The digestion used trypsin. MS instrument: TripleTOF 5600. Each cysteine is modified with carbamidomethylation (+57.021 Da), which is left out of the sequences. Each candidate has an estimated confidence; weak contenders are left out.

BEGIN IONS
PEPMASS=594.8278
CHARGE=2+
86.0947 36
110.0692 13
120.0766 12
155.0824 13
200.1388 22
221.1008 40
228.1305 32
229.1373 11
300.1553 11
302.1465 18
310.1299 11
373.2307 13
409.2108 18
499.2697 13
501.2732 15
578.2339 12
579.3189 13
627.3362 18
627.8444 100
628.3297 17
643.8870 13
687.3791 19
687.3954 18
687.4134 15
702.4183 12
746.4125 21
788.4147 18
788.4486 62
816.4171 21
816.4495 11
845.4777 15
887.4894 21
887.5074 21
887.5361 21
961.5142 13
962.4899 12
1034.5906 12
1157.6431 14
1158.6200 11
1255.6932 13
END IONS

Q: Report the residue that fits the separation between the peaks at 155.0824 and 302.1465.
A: The spacing comes out at 147.0641. That corresponds to phenylalanine (F), residue mass 147.0684.

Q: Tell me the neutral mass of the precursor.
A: 1187.641 Da, obtained as 2 × (m/z − 1.00728).

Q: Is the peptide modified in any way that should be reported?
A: No modification to report.

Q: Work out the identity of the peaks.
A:
687.3954	y5
788.4486	y6 +T
887.5074	y7 +V
1034.5906	y8 +F
155.0824	b2 +GP
302.1465	b3 +F
816.4171	b7
788.4147	a7

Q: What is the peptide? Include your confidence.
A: GPFVTWQVVR - high

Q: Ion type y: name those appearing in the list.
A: y5, y6, y7 and y8.

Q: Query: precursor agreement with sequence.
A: The error is -3.4 ppm, given a calculated m/z of 594.8298.

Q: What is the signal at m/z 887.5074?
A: m/z: 887.5074 | Ion: y7 | Description: the last 7 residues (VTWQVVR), charge 1+